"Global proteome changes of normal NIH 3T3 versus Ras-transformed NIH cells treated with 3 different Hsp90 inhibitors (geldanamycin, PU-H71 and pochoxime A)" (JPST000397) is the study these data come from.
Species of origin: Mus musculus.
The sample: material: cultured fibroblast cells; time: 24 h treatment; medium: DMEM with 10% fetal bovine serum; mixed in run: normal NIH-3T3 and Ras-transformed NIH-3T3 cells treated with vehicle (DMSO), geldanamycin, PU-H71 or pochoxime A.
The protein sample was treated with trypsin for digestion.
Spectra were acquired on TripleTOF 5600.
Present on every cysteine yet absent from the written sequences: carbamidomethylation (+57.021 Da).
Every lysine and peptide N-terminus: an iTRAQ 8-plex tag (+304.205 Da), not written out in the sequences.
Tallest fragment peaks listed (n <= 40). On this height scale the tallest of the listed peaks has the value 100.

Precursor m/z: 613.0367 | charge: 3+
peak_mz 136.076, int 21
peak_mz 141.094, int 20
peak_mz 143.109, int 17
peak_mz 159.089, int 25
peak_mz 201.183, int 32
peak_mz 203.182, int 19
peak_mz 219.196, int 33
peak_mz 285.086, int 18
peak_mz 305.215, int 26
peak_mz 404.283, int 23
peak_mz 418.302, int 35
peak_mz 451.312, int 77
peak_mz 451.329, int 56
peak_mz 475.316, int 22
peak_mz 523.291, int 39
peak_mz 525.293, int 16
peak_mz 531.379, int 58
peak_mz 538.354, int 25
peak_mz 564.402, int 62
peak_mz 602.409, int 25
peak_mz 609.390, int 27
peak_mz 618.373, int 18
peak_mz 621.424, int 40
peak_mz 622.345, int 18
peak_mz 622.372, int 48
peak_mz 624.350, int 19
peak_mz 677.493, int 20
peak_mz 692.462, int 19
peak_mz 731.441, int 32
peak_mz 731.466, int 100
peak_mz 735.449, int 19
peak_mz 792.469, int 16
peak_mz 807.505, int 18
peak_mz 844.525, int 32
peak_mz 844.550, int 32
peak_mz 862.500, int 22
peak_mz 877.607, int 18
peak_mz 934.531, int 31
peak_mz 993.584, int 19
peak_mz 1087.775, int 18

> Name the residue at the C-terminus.
That is lysine (K).

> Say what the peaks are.
- 451.312: y1+
- 564.402: y2+
- 621.424: y3+
- 692.462: y4+
- 993.584: y6+
- 418.302: b1+
- 531.379: b2+
- 602.409: b3+
- 731.466: b4+
- 844.550: b5+
- 159.089: imm. W
- 305.215: intact tag

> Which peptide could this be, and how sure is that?
IIAELWDAGIK (confident)